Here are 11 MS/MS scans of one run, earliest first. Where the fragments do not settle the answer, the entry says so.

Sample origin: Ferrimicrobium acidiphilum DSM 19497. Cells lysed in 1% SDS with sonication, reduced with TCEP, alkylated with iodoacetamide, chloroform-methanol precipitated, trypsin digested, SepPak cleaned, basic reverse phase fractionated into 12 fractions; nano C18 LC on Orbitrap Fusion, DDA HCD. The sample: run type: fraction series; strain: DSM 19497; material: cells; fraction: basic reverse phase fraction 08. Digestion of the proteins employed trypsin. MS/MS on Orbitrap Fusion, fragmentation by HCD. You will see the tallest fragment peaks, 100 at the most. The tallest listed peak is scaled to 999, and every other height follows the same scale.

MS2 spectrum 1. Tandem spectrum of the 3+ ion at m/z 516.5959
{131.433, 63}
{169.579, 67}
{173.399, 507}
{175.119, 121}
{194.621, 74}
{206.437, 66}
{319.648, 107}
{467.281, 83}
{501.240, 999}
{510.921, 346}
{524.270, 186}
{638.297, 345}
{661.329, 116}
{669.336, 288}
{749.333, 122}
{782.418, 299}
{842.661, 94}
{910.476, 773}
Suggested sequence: RYVSYLQHPNDR
Probability: 90%
Theoretical neutral mass: 1546.7641 Da | Explained intensity: 77% | Protein's organism: Ferrimicrobium acidiphilum | Observed mass: 1546.766 Da
Assignments: y(1) (175.119) | y(5)++ (319.648) | y(4) (501.240) | precursor-NH3+++ (510.921) | b(8)++ (524.270) | y(5) (638.297) | b(5) (669.336) | y(6)-NH3 (749.333) | b(6) (782.418) | b(7) (910.476)

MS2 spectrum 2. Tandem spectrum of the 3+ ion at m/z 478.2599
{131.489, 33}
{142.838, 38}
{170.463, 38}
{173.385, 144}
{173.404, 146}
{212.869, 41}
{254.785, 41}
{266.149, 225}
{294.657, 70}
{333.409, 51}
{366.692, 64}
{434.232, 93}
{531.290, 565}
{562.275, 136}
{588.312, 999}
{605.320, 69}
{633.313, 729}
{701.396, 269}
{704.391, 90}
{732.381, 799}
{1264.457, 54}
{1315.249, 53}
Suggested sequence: GGHPAAAAVIGPTTGR
Probability: 90%
Theoretical neutral mass: 1431.7583 Da | Explained intensity: 83% | Protein's organism: Ferrimicrobium acidiphilum | Observed mass: 1431.758 Da
Assignments: y(5)++ (266.149) | y(6)++ (294.657) | b(9)++ (366.692) | y(5) (531.290) | b(7) (562.275) | y(6) (588.312) | a(8) (605.320) | b(8) (633.313) | y(7) (701.396) | b(9) (732.381)

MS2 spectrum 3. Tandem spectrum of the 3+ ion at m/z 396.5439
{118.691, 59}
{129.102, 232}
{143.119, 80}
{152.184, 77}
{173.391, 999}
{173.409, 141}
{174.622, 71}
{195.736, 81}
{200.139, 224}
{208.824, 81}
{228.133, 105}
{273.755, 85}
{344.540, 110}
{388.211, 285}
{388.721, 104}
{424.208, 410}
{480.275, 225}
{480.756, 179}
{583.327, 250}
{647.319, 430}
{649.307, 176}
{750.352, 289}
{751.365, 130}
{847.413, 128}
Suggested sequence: NLLPTSHSYR
Probability: 90%
Theoretical neutral mass: 1186.6095 Da | Explained intensity: 31% | Protein's organism: Ferrimicrobium acidiphilum | Observed mass: 1186.610 Da
Assignments: a(2) (200.139) | b(2) (228.133) | y(7)++ (424.208) | y(8)++ (480.756) | y(5) (649.307) | y(6) (750.352) | y(7) (847.413)

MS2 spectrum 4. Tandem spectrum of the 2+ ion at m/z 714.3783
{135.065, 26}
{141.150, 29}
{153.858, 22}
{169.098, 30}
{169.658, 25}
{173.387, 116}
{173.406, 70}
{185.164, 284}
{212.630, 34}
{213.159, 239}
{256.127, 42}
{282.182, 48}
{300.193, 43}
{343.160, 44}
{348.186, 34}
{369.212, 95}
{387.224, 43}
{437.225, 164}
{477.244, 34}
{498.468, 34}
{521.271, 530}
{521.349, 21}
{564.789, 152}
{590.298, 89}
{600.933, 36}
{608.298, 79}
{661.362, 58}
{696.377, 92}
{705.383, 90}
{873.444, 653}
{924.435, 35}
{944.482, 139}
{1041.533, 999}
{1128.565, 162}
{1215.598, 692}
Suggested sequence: LVSSPAPDALASGSR
Probability: 99%
Theoretical neutral mass: 1426.7416 Da | Explained intensity: 85% | Protein's organism: Ferrimicrobium acidiphilum | Observed mass: 1426.742 Da
Assignments: internal-PA (169.098) | a(2) (185.164) | b(2) (213.159) | b(3)-H2O (282.182) | b(3) (300.193) | internal-SSPA (343.160) | b(4)-H2O (369.212) | b(4) (387.224) | y(9)++ (437.225) | y(5) (477.244) | y(11)++ (521.271) | y(12)++ (564.789) | y(13)++ (608.298) | y(7) (661.362) | y(9) (873.444) | y(10) (944.482) | y(11) (1041.533) | y(12) (1128.565) | y(13) (1215.598)

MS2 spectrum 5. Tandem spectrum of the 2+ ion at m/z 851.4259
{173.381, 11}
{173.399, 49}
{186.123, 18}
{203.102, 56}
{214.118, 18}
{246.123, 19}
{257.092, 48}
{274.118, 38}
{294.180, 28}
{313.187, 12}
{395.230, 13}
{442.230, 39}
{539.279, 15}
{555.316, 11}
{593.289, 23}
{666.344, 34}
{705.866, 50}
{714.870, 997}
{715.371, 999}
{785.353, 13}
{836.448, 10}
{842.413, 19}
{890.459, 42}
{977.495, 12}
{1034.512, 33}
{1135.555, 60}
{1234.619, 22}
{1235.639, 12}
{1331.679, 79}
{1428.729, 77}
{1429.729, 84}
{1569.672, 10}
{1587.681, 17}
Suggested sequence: AW(+15.99)PPVTGSPTVSGGASSK
Probability: 40%
Observed mass: 1700.837 Da
Assignments: a(2) (246.123) | b(2) (274.118) | internal-PPV (294.180) | internal-PPVT (395.230) | internal-PVTGS (442.230) | internal-PPVTGS (539.279) | y(7) (593.289) | y(15)++ (666.344) | y(16)-H2O++ (705.866) | y(16)++ (714.870) | y(16)++ isotope (715.371) | precursor-H2O++ (842.413) | y(10) (890.459) | y(11) (977.495) | y(12) (1034.512) | y(13) (1135.555) | y(14) (1234.619) | y(15) (1331.679) | y(16) (1428.729) | y(16) isotope (1429.729)

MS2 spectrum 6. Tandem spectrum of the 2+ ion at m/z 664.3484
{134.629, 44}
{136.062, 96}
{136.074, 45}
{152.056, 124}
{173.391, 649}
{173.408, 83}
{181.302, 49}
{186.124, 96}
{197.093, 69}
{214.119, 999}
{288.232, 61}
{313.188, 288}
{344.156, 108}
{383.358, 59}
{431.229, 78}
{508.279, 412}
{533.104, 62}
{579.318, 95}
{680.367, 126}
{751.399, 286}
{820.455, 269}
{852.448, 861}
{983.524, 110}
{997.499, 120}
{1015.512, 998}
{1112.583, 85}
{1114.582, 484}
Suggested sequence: VNVYTATAPYTK
Probability: 99%
Theoretical neutral mass: 1326.6820 Da | Explained intensity: 72% | Observed mass: 1326.682 Da
Assignments: Y immonium (136.074) | a(2) (186.124) | b(2)-NH3 (197.093) | b(2) (214.119) | b(3) (313.188) | y(4) (508.279) | y(5) (579.318) | y(6) (680.367) | y(7) (751.399) | y(8) (852.448) | y(9)-H2O (997.499) | y(9) (1015.512) | y(10) (1114.582)

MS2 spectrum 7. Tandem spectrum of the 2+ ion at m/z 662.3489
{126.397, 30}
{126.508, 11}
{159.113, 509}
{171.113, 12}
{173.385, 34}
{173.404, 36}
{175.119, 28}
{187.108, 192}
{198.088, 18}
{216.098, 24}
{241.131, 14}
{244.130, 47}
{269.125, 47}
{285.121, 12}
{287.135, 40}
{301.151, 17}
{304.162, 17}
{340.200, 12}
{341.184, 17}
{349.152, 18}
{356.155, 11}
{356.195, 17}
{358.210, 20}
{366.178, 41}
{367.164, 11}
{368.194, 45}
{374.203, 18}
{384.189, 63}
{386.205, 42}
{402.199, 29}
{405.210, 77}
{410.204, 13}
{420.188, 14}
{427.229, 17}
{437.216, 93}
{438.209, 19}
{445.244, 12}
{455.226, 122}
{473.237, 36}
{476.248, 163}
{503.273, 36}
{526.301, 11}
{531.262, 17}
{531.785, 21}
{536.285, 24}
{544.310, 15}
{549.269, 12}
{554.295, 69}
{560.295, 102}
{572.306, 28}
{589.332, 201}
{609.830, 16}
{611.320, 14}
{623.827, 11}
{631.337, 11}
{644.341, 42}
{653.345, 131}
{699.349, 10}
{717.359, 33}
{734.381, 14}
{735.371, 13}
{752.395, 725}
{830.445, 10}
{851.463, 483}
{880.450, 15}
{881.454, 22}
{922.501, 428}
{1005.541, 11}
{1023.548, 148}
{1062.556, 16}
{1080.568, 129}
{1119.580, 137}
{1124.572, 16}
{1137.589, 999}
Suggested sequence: SVGGTAVYLATER
Probability: 99%
Theoretical neutral mass: 1322.6830 Da | Explained intensity: 87% | Protein's organism: Ferrimicrobium acidiphilum | Observed mass: 1322.683 Da
Assignments: a(2) (159.113) | internal-AV (171.113) | y(1) (175.119) | b(2) (187.108) | internal-GGT-H2O (198.088) | internal-GGT (216.098) | b(3) (244.130) | y(2)-NH3 (287.135) | b(4) (301.151) | y(2) (304.162) | a(5) (374.203) | b(5)-H2O (384.189) | b(5) (402.199) | y(3) (405.210) | a(6) (445.244) | b(6)-H2O (455.226) | b(6) (473.237) | y(4) (476.248) | y(9)-H2O++ (503.273) | y(10)-H2O++ (531.785) | a(7) (544.310) | b(7)-H2O (554.295) | y(11)-H2O++ (560.295) | b(7) (572.306) | y(5) (589.332) | y(12)-H2O++ (609.830) | precursor-H2O++ (653.345) | b(8)-H2O (717.359) | y(6)-H2O (734.381) | b(8) (735.371) | y(6) (752.395) | b(9)-H2O (830.445) | y(7) (851.463) | y(8) (922.501) | y(9)-H2O (1005.541) | y(9) (1023.548) | y(10)-H2O (1062.556) | y(10) (1080.568) | y(11)-H2O (1119.580) | y(11) (1137.589)

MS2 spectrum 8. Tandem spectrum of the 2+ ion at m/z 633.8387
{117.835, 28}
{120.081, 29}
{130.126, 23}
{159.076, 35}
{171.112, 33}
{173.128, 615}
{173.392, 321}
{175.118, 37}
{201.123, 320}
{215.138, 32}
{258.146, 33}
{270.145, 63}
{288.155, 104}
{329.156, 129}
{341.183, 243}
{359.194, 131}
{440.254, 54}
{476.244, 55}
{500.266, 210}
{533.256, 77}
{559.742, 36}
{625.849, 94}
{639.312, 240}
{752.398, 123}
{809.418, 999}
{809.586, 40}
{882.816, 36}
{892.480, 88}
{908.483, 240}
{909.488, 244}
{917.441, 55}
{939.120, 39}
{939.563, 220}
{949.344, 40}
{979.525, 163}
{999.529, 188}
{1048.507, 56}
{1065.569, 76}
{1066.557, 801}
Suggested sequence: TVSAVGIYDVSR
Probability: 99%
Theoretical neutral mass: 1265.6616 Da | Explained intensity: 71% | Protein's organism: Ferrimicrobium acidiphilum | Observed mass: 1265.663 Da
Assignments: internal-SA (159.076) | internal-AV (171.112) | a(2) (173.128) | y(1) (175.118) | b(2) (201.123) | internal-VSA (258.146) | b(3)-H2O (270.145) | b(3) (288.155) | b(4)-H2O (341.183) | b(4) (359.194) | b(5)-H2O (440.254) | y(4) (476.244) | y(5) (639.312) | y(6) (752.398) | y(7) (809.418) | y(8) (908.483) | y(8) isotope (909.488) | y(9) (979.525) | y(10) (1066.557)

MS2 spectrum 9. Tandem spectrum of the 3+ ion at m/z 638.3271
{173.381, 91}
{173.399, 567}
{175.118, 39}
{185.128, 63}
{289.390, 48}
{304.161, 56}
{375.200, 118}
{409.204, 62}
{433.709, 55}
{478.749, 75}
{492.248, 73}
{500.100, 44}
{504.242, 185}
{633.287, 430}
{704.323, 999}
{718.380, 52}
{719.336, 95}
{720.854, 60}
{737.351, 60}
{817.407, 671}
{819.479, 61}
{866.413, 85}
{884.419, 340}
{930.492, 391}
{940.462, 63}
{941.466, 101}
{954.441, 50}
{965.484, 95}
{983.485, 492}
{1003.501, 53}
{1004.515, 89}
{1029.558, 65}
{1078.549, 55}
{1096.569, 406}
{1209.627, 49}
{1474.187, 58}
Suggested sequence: DKATYGTFVILAEEAER
Probability: 99%
Theoretical neutral mass: 1911.9578 Da | Explained intensity: 77% | Protein's organism: Ferrimicrobium acidiphilum | Observed mass: 1911.959 Da
Assignments: y(1) (175.118) | internal-LA (185.128) | y(2) (304.161) | y(3) (375.200) | y(7)++ (409.204) | b(8)-H2O++ (433.709) | b(9)++ (492.248) | y(4) (504.242) | y(5) (633.287) | y(6) (704.323) | b(7)-H2O (719.336) | b(7) (737.351) | y(7) (817.407) | b(8)-H2O (866.413) | b(8) (884.419) | y(8) (930.492) | b(9)-H2O (965.484) | b(9) (983.485) | y(9) (1029.558) | b(10)-H2O (1078.549) | b(10) (1096.569)

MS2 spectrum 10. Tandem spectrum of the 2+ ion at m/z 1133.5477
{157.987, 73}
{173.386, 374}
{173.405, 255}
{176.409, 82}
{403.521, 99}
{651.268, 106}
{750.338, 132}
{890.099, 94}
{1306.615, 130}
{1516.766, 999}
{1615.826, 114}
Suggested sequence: TGESFEVPIVDGTVSAQ(+0.98)QWSK
Probability: 30%
Not ruled out: TGESFEVPIVDGTVSAQQ(+0.98)WSK [25%]
Same sequence; the site is what is uncertain.
Observed mass: 2265.081 Da
Assignments for the leading candidate: b(6) (651.268) | b(7) (750.338) | y(12) (1306.615) | y(14) (1516.766) | y(15) (1615.826)

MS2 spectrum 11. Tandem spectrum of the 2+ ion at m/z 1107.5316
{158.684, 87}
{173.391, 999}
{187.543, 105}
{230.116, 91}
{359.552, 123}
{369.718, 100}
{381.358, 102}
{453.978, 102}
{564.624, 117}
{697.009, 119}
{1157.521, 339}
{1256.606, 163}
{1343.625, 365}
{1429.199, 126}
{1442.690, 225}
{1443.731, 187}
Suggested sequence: SEVVDEIVSVSNEAAFEYAR
Probability: 60%
Observed mass: 2213.049 Da
Assignments: y(10) (1157.521) | y(11) (1256.606) | y(12) (1343.625) | y(13) (1442.690)